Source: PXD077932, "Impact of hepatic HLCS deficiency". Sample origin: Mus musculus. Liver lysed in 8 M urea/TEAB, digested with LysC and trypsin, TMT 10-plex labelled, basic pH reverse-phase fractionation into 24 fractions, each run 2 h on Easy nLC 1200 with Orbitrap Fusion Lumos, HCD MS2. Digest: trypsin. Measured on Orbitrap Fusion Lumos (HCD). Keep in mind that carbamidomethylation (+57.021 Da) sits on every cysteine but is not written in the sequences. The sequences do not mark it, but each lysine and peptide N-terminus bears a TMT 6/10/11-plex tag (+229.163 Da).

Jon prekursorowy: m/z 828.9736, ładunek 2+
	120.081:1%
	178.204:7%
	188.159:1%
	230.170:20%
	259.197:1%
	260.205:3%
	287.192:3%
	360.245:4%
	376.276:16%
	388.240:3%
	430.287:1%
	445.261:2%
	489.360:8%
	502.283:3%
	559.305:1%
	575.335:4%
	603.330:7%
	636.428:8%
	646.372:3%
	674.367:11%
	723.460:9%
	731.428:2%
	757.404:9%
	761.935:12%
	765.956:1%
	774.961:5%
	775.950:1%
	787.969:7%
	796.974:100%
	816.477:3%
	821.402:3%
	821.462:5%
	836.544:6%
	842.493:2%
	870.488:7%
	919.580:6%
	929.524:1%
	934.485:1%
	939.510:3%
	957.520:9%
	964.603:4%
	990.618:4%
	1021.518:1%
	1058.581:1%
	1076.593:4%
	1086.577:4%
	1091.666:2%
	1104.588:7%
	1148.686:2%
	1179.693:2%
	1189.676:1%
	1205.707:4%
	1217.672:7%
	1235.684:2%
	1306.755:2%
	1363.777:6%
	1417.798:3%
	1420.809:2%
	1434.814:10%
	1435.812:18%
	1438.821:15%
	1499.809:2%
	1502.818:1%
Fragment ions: Imm-F 120.08, whole tag 230.17, a_1 259.20, b_1 287.19, a_2 360.25, y_1 376.28, b_2 388.24, b_3 445.26, y_2 489.36, b_4 502.28, a_5 575.34, b_5 603.33, y_3 636.43, a_6 646.37, b_6 674.37, y_4 723.46, b_7-CH4SO 757.40, precursor-CH4SO 2+ 796.97, b_7 821.40, y_5 836.54, b_8-CH4SO 870.49, y_6-CH4SO 919.58, b_8 934.49, b_9-CH4SO 957.52, y_7-CH4SO 990.62, b_9 1021.52, y_8-CH4SO 1091.67, b_10-CH4SO 1104.59, y_9-CH4SO 1148.69, y_10-CH4SO 1205.71, b_11-CH4SO 1217.67, y_11-CH4SO 1306.76
Top hit: GTGGTAM[Oxidation]LSFLK
Probability correct: 0.99
Modifications: oxidation on M7
Theoretical neutral mass: 1655.9322 Da
Precursor mass error: +0.3 ppm
Explained intensity: 67%
Bond coverage: 11 of 11
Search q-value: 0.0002
Organism: Mus musculus
Observed mass: 1655.933 Da
Residues the ladder does not order: none